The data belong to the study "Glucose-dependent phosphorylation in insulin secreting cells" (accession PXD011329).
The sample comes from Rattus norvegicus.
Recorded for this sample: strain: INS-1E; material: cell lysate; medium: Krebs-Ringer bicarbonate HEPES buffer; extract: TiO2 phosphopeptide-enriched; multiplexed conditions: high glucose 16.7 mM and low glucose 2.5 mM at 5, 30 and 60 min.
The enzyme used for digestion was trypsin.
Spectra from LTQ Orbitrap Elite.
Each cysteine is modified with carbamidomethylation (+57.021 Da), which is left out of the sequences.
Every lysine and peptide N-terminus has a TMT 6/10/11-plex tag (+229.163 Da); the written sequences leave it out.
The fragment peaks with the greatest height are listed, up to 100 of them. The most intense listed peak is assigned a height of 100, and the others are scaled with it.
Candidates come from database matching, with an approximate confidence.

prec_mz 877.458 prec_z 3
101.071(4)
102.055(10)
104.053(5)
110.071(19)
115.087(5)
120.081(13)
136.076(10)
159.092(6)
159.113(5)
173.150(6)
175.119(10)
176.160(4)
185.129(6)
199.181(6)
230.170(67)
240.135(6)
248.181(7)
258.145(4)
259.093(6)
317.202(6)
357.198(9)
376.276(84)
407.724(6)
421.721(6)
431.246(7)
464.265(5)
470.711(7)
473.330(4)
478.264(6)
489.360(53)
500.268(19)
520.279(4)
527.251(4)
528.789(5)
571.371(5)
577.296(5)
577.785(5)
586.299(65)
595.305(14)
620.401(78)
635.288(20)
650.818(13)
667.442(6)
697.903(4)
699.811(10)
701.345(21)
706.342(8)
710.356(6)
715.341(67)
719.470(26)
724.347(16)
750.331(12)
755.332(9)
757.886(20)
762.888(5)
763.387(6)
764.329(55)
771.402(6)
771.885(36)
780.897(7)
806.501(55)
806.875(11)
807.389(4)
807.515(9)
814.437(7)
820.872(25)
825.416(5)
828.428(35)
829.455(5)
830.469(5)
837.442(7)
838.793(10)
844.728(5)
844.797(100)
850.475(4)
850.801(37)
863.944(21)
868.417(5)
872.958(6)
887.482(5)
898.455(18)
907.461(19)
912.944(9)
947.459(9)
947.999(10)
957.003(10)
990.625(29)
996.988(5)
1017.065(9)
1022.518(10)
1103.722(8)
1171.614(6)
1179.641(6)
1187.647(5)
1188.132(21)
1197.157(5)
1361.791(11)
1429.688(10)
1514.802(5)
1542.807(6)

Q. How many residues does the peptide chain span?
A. 19 residues long.

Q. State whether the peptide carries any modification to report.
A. Yes, specifically phosphorylation on S3.

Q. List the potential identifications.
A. SNS(ph)GRELTDEEILASVMIK (0.98)

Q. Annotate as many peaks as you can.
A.
ion	m/z
y1	376.28
y2	489.36
y3	620.40
y4	719.47
y5	806.50
y7	990.63
y10	1361.79
y16++	1017.07
b1	317.20
b2	431.25
b6++	470.71
b7++	527.25
b9++	635.29
b10++	699.81
b11++	764.33
b12++	820.87
b14++	912.94
b3-H3PO4	500.27
b5-H3PO4++	357.20
b6-H3PO4++	421.72
b7-H3PO4++	478.26
b8-H3PO4++	528.79
b9-H3PO4++	586.30
b10-H3PO4++	650.82
b11-H3PO4	1429.69
b11-H3PO4++	715.34
b11-H2O++	755.33
b12-H3PO4++	771.89
b13-H3PO4++	828.43
b13-H2O++	868.42
b14-H3PO4++	863.94
b15-H3PO4++	907.46
b16-H3PO4++	957.00
b16-H2O++	996.99
b17-H3PO4++	1022.52
precursor-H3PO4+++	844.80
int LA	185.13
int ASV-H2O	240.14
int ASV	258.15
int EE	259.09
imm. E	102.06
imm. M	104.05
intact tag	230.17